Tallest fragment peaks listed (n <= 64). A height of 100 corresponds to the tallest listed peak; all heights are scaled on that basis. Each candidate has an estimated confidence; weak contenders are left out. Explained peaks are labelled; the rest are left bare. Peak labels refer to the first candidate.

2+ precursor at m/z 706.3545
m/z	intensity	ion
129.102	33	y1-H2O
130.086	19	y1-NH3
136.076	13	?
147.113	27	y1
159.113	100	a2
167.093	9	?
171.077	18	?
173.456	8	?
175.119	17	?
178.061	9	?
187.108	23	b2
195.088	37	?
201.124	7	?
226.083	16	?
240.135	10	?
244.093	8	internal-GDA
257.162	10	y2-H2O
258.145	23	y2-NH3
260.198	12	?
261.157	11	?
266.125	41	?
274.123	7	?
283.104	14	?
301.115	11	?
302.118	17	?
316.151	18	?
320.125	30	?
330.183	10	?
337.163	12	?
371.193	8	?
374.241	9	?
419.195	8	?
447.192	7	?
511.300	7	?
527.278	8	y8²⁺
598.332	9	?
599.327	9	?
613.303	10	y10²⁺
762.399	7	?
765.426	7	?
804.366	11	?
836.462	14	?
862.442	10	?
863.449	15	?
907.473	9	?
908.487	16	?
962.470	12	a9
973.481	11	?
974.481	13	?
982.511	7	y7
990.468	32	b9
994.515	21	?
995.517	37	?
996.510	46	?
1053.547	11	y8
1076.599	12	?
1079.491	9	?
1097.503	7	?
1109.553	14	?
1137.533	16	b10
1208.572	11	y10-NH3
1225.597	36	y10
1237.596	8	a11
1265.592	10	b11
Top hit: SVGDAFRQEFQK (0.99)
Calculated monoisotopic mass: 1410.6892 Da
Intensity explained: 39%
Cleavages seen: 6 of 11
Order taken from the database: S1-V2, G3-D4, F6-E9
Likely also present: DGFVQTYSHLGGK, charge 2, m/z 704.85; its peaks: 261.157 y3; 320.125 b3; 374.241 y4; 419.195 b4; 511.300 y5; 598.332 y6; 862.442 y8

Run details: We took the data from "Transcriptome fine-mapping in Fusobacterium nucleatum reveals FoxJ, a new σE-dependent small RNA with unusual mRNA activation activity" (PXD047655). Organism(s): Fusobacterium nucleatum subsp. nucleatum ATCC 23726. Sample conditions: strain: ATCC 23726; material: cells; genome: NZ_CP028109.1. Peptides were produced with trypsin as the protease. For these measurements the instrument was Orbitrap Fusion and fragmentation was done by HCD.